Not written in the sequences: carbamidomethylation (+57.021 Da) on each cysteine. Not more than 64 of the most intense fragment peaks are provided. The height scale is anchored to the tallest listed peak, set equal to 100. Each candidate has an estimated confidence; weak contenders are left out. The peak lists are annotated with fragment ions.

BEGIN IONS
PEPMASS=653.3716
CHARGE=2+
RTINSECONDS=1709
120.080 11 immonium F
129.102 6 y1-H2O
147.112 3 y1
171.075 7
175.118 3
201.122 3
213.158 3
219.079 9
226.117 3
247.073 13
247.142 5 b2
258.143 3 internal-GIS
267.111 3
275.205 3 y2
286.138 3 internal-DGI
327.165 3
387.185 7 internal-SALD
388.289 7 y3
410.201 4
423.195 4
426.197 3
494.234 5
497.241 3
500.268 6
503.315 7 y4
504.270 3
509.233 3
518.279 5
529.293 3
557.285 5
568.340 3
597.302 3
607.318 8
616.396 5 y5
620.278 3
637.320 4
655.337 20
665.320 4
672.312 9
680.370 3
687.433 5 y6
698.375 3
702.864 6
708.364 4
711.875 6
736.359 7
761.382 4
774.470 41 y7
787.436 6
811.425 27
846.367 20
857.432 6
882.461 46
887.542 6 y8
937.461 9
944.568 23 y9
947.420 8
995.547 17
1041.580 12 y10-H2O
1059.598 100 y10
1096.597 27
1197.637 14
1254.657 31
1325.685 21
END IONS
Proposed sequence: FVDGISALDLKK [99%]
Mass error: -4.1 ppm; Explained intensity: 38%; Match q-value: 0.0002; Measured neutral mass: 1304.729 Da; Residues the ladder does not order: F1-V2

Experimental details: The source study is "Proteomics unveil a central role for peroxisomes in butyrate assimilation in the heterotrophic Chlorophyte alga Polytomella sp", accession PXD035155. Species sampled: Polytomella sp. SAG 198.80. Sample details: strain: SAG 198.80; material: cells; medium: HAP medium with acetate (1 gC/L); time: exponential growth phase. Peptides were produced with trypsin as the protease. Acquisition was done on Q Exactive HF.